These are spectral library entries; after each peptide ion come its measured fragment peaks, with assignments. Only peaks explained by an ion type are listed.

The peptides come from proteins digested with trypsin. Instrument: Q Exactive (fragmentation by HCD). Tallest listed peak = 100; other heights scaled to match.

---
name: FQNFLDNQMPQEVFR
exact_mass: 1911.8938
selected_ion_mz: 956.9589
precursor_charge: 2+
data:
  - [175.119, 24.24, "y1"]
  - [234.124, 23.85, "int(NF-CO)"]
  - [259.108, 8.64, "b2-NH3"]
  - [262.119, 28.39, "int(NF)"]
  - [276.135, 34.89, "b2"]
  - [322.188, 18.30, "y2"]
  - [373.148, 7.03, "b3-NH3"]
  - [375.205, 6.58, "int(NFL)"]
  - [390.177, 24.52, "b3"]
  - [421.256, 13.38, "y3"]
  - [509.251, 10.82, "a4"]
  - [537.247, 13.11, "b4"]
  - [550.304, 6.43, "y4"]
  - [650.326, 5.84, "b5"]
  - [775.410, 100.00, "y6"]
  - [906.451, 38.09, "y7"]
  - [1007.454, 6.23, "b8"]
  - [1034.507, 14.43, "y8"]
  - [1148.550, 25.90, "y9"]
  - [1246.559, 5.82, "y10-NH3"]
  - [1263.580, 40.72, "y10"]
  - [1376.664, 28.25, "y11"]
  - [1523.732, 12.40, "y12"]
  - [1637.778, 15.37, "y13"]
Certainty: 99%

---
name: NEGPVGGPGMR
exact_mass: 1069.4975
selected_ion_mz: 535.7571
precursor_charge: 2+
data:
  - [87.056, 14.20, "a1"]
  - [102.056, 11.38, "imm E"]
  - [127.087, 19.46, "int(GP-CO)"]
  - [155.082, 18.04, "int(GP)"]
  - [175.119, 22.81, "y1"]
  - [212.102, 5.48, "int(GGP)"]
  - [216.098, 50.15, "a2"]
  - [226.083, 25.63, "b2-H2O"]
  - [227.066, 8.40, "b2-NH3"]
  - [244.093, 72.90, "b2"]
  - [254.150, 7.50, "int(GPV)"]
  - [284.089, 7.56, "b3-NH3"]
  - [301.114, 18.44, "b3"]
  - [385.703, 36.08, "y8++"]
  - [414.214, 26.68, "y9++"]
  - [460.235, 13.81, "y4"]
  - [517.255, 29.08, "y5"]
  - [526.749, 5.33, "parent-H2O++"]
  - [574.277, 100.00, "y6"]
  - [673.343, 17.53, "y7"]
  - [770.398, 56.49, "y8"]
  - [827.420, 97.07, "y9"]
Certainty: 99%

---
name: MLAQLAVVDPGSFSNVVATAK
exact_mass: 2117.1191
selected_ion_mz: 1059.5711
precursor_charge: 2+
data:
  - [185.129, 4.38, "int(LA)"]
  - [200.103, 7.55, "int(AQ)"]
  - [217.137, 9.44, "a2"]
  - [242.150, 12.57, "int(QL)"]
  - [245.132, 15.17, "b2"]
  - [313.187, 20.17, "int(LAQ)"]
  - [316.169, 11.34, "b3"]
  - [319.198, 4.79, "y3"]
  - [384.226, 7.15, "int(AQLA)"]
  - [390.235, 10.83, "y4"]
  - [426.271, 6.65, "int(LAQL)"]
  - [427.203, 4.68, "b4-NH3"]
  - [444.228, 19.91, "b4"]
  - [489.304, 9.55, "y5"]
  - [529.318, 8.22, "a5"]
  - [540.285, 9.42, "b5-NH3"]
  - [557.312, 17.76, "b5"]
  - [611.323, 6.47, "b6-NH3"]
  - [628.349, 24.05, "b6"]
  - [710.392, 6.30, "b7-NH3"]
  - [727.418, 24.69, "b7"]
  - [789.447, 5.50, "y8"]
  - [826.489, 7.51, "b8"]
  - [936.518, 3.96, "y9"]
  - [1023.545, 3.78, "y10"]
  - [1080.572, 4.05, "y11"]
  - [1159.614, 3.82, "y12-H2O"]
  - [1177.622, 100.00, "y12"]
  - [1292.649, 49.85, "y13"]
  - [1391.719, 43.46, "y14"]
  - [1490.788, 25.39, "y15"]
  - [1561.822, 24.21, "y16"]
  - [1674.917, 7.58, "y17"]
Certainty: 99%

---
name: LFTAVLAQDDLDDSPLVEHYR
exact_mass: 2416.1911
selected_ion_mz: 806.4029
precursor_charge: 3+
data:
  - [175.119, 53.45, "y1"]
  - [233.165, 100.00, "a2"]
  - [261.160, 49.22, "b2"]
  - [415.234, 28.67, "b4-H2O"]
  - [475.243, 28.85, "y3"]
  - [604.283, 48.73, "y4"]
  - [886.909, 60.92, "y15++"]
  - [913.488, 61.64, "y7"]
  - [943.452, 72.17, "y16++"]
  - [992.990, 28.17, "y17++"]
  - [1000.521, 41.06, "y8"]
  - [1079.028, 35.11, "y19++"]
  - [1230.579, 27.03, "y10"]
Certainty: 99%

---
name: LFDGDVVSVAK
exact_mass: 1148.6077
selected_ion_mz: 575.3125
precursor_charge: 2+
data:
  - [84.081, 2.46, "imm K-NH3"]
  - [86.097, 88.82, "imm L/I"]
  - [120.081, 76.32, "imm F"]
  - [129.102, 3.73, "y1-H2O"]
  - [130.086, 2.18, "y1-NH3"]
  - [147.113, 4.34, "y1"]
  - [200.139, 1.24, "y2-H2O"]
  - [218.151, 7.89, "y2"]
  - [233.165, 100.00, "a2"]
  - [235.108, 3.17, "int(FD-CO)"]
  - [261.160, 21.72, "b2"]
  - [263.103, 5.57, "int(FD)"]
  - [288.082, 3.99, "int(DGD)"]
  - [317.218, 4.36, "y3"]
  - [376.187, 5.80, "b3"]
  - [387.151, 6.38, "int(DGDV)"]
  - [404.251, 16.22, "y4"]
  - [435.150, 1.39, "int(FDGD)"]
  - [503.320, 10.39, "y5"]
  - [518.773, 2.31, "y10++"]
  - [602.387, 10.41, "y6"]
  - [717.414, 4.65, "y7"]
  - [774.436, 25.90, "y8"]
  - [871.448, 2.75, "y9-H2O"]
  - [872.433, 1.27, "y9-NH3"]
  - [889.463, 85.74, "y9"]
  - [1036.533, 20.36, "y10"]
Certainty: 99%